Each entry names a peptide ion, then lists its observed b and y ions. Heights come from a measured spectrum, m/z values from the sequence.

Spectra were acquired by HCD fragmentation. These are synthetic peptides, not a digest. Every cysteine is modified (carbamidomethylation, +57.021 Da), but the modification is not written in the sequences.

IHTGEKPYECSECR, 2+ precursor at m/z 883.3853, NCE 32
175.119 2 y1
251.150 58 b2
335.150 16 y2
352.198 20 b3
409.219 2 b4
538.262 14 b5
551.224 3 y4
614.758 3 y9^2+
666.357 18 b6
707.790 2 y11^2+
711.255 9 y5
758.314 50 y12^2+
826.843 49 y13^2+
840.297 3 y6
926.473 2 b8
1003.361 7 y7
1100.414 100 y8
1228.509 20 y9
1357.551 5 y10
1414.573 22 y11
1515.620 23 y12

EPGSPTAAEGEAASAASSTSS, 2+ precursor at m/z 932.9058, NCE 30
193.082 64 y2
294.130 48 y3
371.156 19 b4
381.162 32 y4
468.194 42 y5
539.231 23 y6
610.268 58 y7
640.294 26 b7
697.300 23 y8
711.331 71 b8
768.337 29 y9
840.373 58 b9
897.395 42 b10
1026.438 94 b11
1097.475 100 b12
1168.512 94 b13
1255.544 39 b14
1326.581 39 b15
1397.603 42 y16

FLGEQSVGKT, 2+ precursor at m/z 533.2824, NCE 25
120.066 3 y1
248.160 3 y2
261.160 28 b2
305.182 11 y3
318.181 3 b3
404.250 3 y4
447.224 3 b4
459.748 6 y9^2+
473.753 2 b9^2+
491.282 6 y5
575.282 3 b5
619.341 5 y6
662.314 1 b6
748.384 4 y7
761.383 5 b7
805.405 100 y8
818.404 3 b8
918.489 10 y9
946.499 2 b9

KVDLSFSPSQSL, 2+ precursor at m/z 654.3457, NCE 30
132.102 28 y1
219.134 100 y2
228.171 4 b2
343.198 11 b3
347.193 13 y3
389.211 3 b7^2+
434.225 5 y4
437.737 3 b8^2+
456.282 20 b4
481.253 8 b9^2+
531.277 58 y5
543.314 12 b5
545.282 4 b10^2+
588.798 14 b11^2+
618.309 26 y6
690.382 35 b6
777.414 81 b7
874.467 6 b8
961.499 25 b9
1089.557 34 b10
1176.589 7 b11

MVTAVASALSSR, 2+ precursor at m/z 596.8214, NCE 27
175.119 16 y1
231.116 42 b2
332.164 19 b3
349.183 10 y3
403.201 33 b4
462.267 14 y4
502.269 11 b5
533.304 26 y5
620.336 61 y6
691.373 96 y7
790.442 51 y8
861.479 28 y9
962.527 100 y10

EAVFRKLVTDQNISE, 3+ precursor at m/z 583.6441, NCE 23
148.060 47 y1
201.087 5 b2
235.092 100 y2
300.155 4 b3
348.177 2 y3
580.327 2 b10^2+
603.325 1 b5
644.356 8 b11^2+
651.854 3 y11^2+
701.378 77 b12^2+
731.420 1 b6
757.920 86 b13^2+
774.923 2 y13^2+
801.436 37 b14^2+
844.504 2 b7
943.572 3 b8

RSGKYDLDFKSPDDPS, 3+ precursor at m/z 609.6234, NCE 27
203.103 82 y2
296.664 2 b5^2+
318.130 7 y3
354.177 16 b6^2+
410.719 11 b7^2+
429.257 3 b4
468.233 15 b8^2+
541.767 4 b9^2+
592.320 4 b5
605.814 15 b10^2+
617.241 4 y6
649.330 17 b11^2+
697.857 2 b12^2+
707.347 6 b6
745.336 4 y7
755.370 28 b13^2+
812.884 100 b14^2+
820.431 2 b7
892.405 7 y8
935.458 7 b8
1007.432 7 y9
1082.526 3 b9
1120.516 2 y10
1210.621 2 b10

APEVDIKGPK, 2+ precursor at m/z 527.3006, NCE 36
147.113 6 y1
169.097 27 b2
244.166 10 y2
298.140 18 b3
301.187 42 y3
378.734 2 y7^2+
397.208 2 b4
429.282 20 y4
443.256 1 y8^2+
491.782 100 y9^2+
512.235 4 b5
542.366 26 y5
625.319 2 b6
657.393 46 y6
756.461 79 y7
885.504 81 y8
982.557 9 y9

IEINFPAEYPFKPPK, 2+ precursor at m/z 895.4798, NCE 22
243.134 15 b2
244.166 2 y2
341.218 55 y3
356.218 8 b3
469.313 3 y4
470.261 13 b4
587.319 6 y10^2+
617.329 37 b5
660.853 8 y11^2+
713.434 18 y6
717.874 19 y12^2+
774.417 54 y13^2+
785.419 2 b7
838.938 8 y14^2+
876.498 14 y7
914.462 7 b8
1005.540 4 y8
1076.578 5 y9
1077.525 16 b9
1173.630 100 y10
1320.699 13 y11
1434.742 10 y12
1449.741 15 b12
1547.826 3 y13

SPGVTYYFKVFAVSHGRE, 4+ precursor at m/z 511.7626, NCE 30
148.060 95 y1
185.092 46 b2
242.114 25 b3
249.625 40 y4^2+
293.141 24 y5^2+
342.675 8 y6^2+
361.183 35 y3
378.193 11 y7^2+
451.728 38 y8^2+
480.586 13 y12^3+
498.242 53 y4
501.262 37 y9^2+
534.940 19 y13^3+
565.309 35 y10^2+
568.623 87 y14^3+
585.274 90 y5
601.646 23 y15^3+
620.653 100 y16^3+
638.844 38 y11^2+
653.004 32 y17^3+
684.342 35 y6
720.375 73 y12^2+
755.379 21 y7
801.907 42 y13^2+
852.431 68 y14^2+
902.448 30 y8
1001.516 20 y9

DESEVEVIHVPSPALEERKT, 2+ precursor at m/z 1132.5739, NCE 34
245.077 67 b2
248.160 6 y2
332.109 33 b3
404.262 23 y3
461.151 66 b4
533.304 33 y4
560.220 47 b5
564.306 1 y10^2+
689.262 59 b6
775.431 4 y6
788.331 30 b7
901.415 8 b8
943.521 11 y8
1010.539 8 y18^2+
1030.553 5 y9
1038.474 14 b9
1127.605 100 y10
1137.542 3 b10

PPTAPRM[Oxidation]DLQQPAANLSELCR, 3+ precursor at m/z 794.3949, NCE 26
565.785 67 y10^2+
626.311 100 b11^2+
664.308 33 y5
710.356 17 b13^2+
891.435 17 y7
962.472 17 y8
1130.562 100 y10
1142.562 17 y20^2+
1251.615 17 b11

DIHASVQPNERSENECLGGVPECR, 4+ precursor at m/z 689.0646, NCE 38
175.119 49 y1
229.118 7 b2
281.126 33 y4^2+
335.150 29 y2
366.177 53 b3
437.214 25 b4
464.192 12 y3
524.246 18 b5
561.245 100 y4
623.315 9 b6
624.310 4 b11^2+
660.313 3 y5
717.335 15 y6
751.373 15 b7
774.356 53 y7
789.369 13 b14^2+
853.890 11 b15^2+
887.440 14 y8
933.905 5 b16^2+